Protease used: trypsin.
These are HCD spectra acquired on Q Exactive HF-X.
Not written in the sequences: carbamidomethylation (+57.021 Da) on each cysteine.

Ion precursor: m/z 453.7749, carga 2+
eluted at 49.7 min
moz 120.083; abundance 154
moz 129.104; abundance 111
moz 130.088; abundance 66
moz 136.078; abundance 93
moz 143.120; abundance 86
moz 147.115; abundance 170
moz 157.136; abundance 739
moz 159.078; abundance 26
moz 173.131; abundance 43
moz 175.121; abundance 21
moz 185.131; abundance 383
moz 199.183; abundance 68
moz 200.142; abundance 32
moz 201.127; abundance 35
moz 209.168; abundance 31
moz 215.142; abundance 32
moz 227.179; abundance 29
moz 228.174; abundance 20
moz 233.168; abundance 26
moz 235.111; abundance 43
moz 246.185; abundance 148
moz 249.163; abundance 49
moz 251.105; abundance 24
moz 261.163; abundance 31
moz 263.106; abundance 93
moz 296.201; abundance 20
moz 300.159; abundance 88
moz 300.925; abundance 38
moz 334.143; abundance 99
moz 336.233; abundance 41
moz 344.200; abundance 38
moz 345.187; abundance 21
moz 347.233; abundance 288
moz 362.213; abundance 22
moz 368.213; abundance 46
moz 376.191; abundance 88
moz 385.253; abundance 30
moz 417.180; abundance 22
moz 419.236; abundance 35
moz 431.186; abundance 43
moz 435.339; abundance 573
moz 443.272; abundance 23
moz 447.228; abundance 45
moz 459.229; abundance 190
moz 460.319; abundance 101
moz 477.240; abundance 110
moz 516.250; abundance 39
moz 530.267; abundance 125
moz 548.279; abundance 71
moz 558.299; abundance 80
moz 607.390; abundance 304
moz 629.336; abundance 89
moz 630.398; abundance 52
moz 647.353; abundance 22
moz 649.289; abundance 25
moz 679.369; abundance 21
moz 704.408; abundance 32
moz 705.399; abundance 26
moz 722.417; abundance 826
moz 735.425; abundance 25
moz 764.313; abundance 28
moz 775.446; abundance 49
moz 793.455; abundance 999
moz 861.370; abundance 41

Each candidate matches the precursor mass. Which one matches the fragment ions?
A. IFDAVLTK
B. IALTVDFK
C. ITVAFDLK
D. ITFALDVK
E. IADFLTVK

E, peptide IADFLTVK. How many b and y ions does each candidate match? 6 for A, 4 for B, 4 for C, 5 for D and 10 for E.

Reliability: 0.99
Assigned peaks: 120.083: immonium F, 129.104: y(1)-H2O, 130.088: y(1)-NH3, 147.115: y(1), 157.136: a(2), 173.131: internal TV-CO, 185.131: b(2), 201.127: internal TV, 215.142: internal LT, 228.174: y(2)-H2O, 233.168: internal FL-CO, 235.111: internal DF-CO, 246.185: y(2), 261.163: internal FL, 263.106: internal DF, 300.159: b(3), 334.143: internal ADF, 344.200: internal FLT-H2O, 347.233: y(3), 362.213: internal FLT, 376.191: internal DFL, 419.236: a(4), 447.228: b(4), 460.319: y(4), 477.240: internal DFLT, 607.390: y(5), 704.408: y(6)-H2O, 722.417: y(6), 775.446: y(7)-H2O, 793.455: y(7)